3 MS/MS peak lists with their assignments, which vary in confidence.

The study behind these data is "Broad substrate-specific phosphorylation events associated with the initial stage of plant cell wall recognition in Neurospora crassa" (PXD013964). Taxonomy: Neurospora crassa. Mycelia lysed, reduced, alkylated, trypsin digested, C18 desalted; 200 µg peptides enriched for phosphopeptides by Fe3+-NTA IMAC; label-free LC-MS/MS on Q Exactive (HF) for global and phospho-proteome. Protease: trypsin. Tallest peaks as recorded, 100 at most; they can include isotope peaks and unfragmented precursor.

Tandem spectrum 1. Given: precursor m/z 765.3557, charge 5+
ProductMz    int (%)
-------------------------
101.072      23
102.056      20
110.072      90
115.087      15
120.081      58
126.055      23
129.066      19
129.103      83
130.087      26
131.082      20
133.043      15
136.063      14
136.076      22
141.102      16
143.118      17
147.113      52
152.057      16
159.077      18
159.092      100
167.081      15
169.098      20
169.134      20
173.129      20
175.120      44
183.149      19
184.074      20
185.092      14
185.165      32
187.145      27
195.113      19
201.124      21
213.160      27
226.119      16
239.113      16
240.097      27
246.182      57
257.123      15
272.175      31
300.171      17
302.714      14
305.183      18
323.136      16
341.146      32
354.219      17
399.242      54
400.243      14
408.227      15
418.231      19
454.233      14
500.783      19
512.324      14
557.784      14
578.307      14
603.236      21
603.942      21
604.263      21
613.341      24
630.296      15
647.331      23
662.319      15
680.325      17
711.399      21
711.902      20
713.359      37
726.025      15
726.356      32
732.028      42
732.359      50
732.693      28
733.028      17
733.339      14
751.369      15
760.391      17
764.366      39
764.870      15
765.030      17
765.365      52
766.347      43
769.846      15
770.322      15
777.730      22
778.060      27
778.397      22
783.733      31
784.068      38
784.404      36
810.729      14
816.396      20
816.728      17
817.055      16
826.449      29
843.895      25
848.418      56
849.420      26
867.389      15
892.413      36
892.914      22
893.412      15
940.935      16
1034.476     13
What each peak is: 147.113 y1+, 246.182 y2+, 418.231 y4+, 680.325 y6+, 751.369 y7+, 848.418 y8+, 843.895 y16++, 892.413 y17++, 940.935 y18++, 257.123 b2+, 613.341 b6+, 129.103 y1-H2O+, 130.087 y1-NH3+, 662.319 y6-H2O+, 733.339 y7-H2O+, 239.113 b2-H2O+, 240.097 b2-NH3+, 341.146 b3-NH3+, 454.233 b4-NH3+, 101.072 a1+, 102.056 immonium E, 110.072 immonium H, 120.081 immonium F, 136.076 immonium Y, 849.420 y8+ M+1, 892.914 y17++ M+1, 893.412 y17++ M+2
Best candidate: QQTIAAAEYQRPHS[Phospho]PSPPPPDTETTGHPAFDGDVK (prob. 0.40); or QQTIAAAEYQRPHSPS[Phospho]PPPPDTETTGHPAFDGDVK (prob. 0.30); or QQTIAAAEY[Phospho]QRPHSPSPPPPDTETTGHPAFDGDVK (prob. 0.15)
The site of the modification is ambiguous.
Protein: Uncharacterized protein (NCU05219, V5IP34)

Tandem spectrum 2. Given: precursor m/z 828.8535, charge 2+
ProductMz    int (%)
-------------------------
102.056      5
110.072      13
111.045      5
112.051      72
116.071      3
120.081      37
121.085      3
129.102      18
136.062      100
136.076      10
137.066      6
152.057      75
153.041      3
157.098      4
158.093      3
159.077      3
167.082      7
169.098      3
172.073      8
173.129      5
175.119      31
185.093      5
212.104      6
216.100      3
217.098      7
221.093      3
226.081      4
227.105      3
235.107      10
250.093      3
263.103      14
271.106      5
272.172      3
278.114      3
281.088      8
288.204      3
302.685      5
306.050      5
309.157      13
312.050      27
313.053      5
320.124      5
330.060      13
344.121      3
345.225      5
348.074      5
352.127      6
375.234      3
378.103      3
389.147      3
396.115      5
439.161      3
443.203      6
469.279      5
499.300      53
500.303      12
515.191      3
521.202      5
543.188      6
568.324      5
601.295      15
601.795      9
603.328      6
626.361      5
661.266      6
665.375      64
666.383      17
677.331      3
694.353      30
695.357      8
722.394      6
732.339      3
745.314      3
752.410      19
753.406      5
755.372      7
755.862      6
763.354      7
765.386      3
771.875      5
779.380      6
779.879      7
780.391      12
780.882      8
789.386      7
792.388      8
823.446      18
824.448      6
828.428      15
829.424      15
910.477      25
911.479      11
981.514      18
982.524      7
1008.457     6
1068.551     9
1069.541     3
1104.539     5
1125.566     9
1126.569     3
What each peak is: 175.119 y1+, 288.204 y2+, 345.225 y3+, 499.300 y5+, 763.354 y7+, 1008.457 y10+, 263.103 b2+, 320.124 b3+, 158.093 y1-NH3+, 568.324 y6-H3PO4+, 665.375 y7-H3PO4+, 752.410 y8-H3PO4+, 823.446 y9-H3PO4+, 910.477 y10-H3PO4+, 981.514 y11-H3PO4+, 1068.551 y12-H3PO4+, 1125.566 y13-H3PO4+, 235.107 a2+, 212.104 PGG internal, 216.100 GSA internal, 344.121 DGNG internal, 120.081 immonium F, 121.085 immonium F M+1, 500.303 y5+ M+1, 666.383 y7-H3PO4+ M+1, 824.448 y9-H3PO4+ M+1, 911.479 y10-H3PO4+ M+1, 982.524 y11-H3PO4+ M+1, 1126.569 y13-H3PO4+ M+1
Best candidate: FDGNGSASASPS[Phospho]PGGIR (prob. 0.99)
Protein: G/U mismatch-specific DNA glycosylase (NCU02098, Q7SDB2) | Stretches of unproven order: F1-D2, N4-A7, S8-S10, P11-S12, P13-G14

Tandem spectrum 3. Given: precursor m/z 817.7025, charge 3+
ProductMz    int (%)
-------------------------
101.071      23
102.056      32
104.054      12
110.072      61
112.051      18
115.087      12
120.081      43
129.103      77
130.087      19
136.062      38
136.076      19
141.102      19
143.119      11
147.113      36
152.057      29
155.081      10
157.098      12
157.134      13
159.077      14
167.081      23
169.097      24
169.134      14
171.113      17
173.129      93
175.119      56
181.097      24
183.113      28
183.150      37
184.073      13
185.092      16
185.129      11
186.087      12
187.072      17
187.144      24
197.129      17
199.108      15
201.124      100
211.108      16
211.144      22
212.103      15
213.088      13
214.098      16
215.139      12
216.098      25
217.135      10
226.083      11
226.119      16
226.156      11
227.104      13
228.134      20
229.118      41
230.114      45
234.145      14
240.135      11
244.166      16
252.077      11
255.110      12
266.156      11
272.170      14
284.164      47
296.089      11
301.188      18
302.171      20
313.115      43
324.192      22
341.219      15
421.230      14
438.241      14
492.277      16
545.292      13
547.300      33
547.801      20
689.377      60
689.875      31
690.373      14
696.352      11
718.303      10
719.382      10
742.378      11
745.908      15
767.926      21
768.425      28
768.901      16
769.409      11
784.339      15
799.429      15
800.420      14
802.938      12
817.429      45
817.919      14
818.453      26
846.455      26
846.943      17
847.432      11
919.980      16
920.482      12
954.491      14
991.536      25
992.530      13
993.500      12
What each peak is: 147.113 y1+, 421.230 y3+, 492.277 y4+, 991.536 y9+, 201.124 b2+, 302.171 b3+, 545.292 b6+, 129.103 y1-H2O+, 130.087 y1-NH3+, 183.113 b2-H2O+, 284.164 b3-H2O+, 173.129 a2+, 101.071 immonium Q, 102.056 immonium E, 110.072 immonium H
Best candidate: SLTVGSQEGS[Phospho]GS[Phospho]PISADILAHHK (prob. 0.50); or SLTVGSQEGSGS[Phospho]PIS[Phospho]ADILAHHK (prob. 0.15); or SLTVGS[Phospho]QEGSGS[Phospho]PISADILAHHK (prob. 0.15)
The site of the modification is ambiguous.